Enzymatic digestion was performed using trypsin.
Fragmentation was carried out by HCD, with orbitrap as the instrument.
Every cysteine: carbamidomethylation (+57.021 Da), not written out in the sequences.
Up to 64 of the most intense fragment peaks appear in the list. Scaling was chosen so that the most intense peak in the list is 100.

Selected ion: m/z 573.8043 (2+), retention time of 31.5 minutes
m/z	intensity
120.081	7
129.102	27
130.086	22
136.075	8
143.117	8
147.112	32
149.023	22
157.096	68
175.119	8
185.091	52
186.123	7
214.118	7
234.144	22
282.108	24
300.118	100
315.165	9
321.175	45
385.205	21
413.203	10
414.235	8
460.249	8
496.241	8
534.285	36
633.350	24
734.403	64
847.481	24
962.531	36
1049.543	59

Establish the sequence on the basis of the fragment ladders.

Precursor m/z 573.8043, charge 2+, neutral mass 1145.594 Da.

The y ladder begins at 19.018 (water plus a proton) and is read from the C-terminus:
y1 147.112: +128.094 = K
y2 234.144: +87.032 = S
y3 321.175: +87.031 = S
y5 534.285: +213.110 = a gap that may be G + R, or N + V (this step gives no order)
y6 633.350: +99.065 = V
y7 734.403: +101.053 = T
y8 847.481: +113.078 = L/I
y10 1049.543: +202.062 = a gap that may be A + M, or D + S (this step gives no order)
Beyond the last y ion, up to the whole peptide (MH+): 97.06 = P

The b-ion series, read from the N-terminus, with a start of 1.007 (one proton):
b2 185.091: +184.084 = a gap that may be P + S (this step gives no order)
b3 300.118: +115.027 = D
b4 413.203: +113.085 = L/I

Across the two ladders, b 185.091 to the complement of y 1049.543: 87.03 = S

What the steps support is PSDLTV[gap 213.110]SSK; they leave the rest open. Read L as L or I.

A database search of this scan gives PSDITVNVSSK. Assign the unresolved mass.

213.110: NV, 213.111 by calculation
The peptide's calculated mass is 1145.593 Da.

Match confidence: 0.99
Ions assigned: 300.118 is b3, 157.096 is a2, 734.403 is y7, 1049.543 is y10, 185.091 is b2, 321.175 is y3, 534.285 is y5, 147.112 is y1, 129.102 is y1-H2O, 282.108 is b3-H2O, 847.481 is y8, 633.350 is y6, 234.144 is y2, 130.086 is y1-NH3, 385.205 is a4, 413.203 is b4, 315.165 is internal TVN, 496.241 is b5-H2O, 414.235 is internal TVNV, 214.118 is internal VN, 186.123 is internal VN-CO